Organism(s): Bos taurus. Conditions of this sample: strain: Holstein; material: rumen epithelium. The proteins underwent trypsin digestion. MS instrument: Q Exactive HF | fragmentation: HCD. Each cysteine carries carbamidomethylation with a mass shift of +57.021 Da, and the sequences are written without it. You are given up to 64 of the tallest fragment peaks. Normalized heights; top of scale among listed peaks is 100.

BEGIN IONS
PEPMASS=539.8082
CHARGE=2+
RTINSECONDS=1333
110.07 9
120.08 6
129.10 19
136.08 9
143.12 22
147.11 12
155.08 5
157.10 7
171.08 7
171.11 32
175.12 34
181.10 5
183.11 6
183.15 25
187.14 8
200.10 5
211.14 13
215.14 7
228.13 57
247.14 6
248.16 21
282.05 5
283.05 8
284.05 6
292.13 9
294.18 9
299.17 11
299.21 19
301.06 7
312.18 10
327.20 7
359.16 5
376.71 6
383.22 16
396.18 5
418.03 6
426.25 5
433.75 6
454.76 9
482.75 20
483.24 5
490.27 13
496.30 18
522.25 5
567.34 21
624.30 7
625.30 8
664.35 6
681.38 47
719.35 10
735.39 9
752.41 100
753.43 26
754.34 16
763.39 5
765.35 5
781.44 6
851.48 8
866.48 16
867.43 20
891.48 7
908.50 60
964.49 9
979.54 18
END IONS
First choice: VAGVANALAHR
P(correct): 0.99
Molecular formula: C46H79N17O13; Calculated mass: 1077.6043 Da; Explained intensity: 61%; Cleavages seen: 10 of 10; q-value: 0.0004; Protein's organism: Bos taurus; Measured neutral mass: 1077.602 Da; Specificity: one end was not made by the enzyme; Residues the ladder does not order: none
Fragment annotation:
ion	m/z
y1	175.12
y2	312.18
y3	383.22
y4	496.30
y5	567.34
y6	681.38
y7	752.41
y7²⁺	376.71
y8	851.48
y8²⁺	426.25
y9	908.50
y9²⁺	454.76
y10	979.54
y10²⁺	490.27
b2	171.11
b3	228.13
b4	327.20
y6-NH3	664.35
y7-NH3	735.39
y9-NH3	891.48
a2	143.12
a4	299.21
internal-GV-CO	129.10
internal-GV	157.10
immonium H	110.07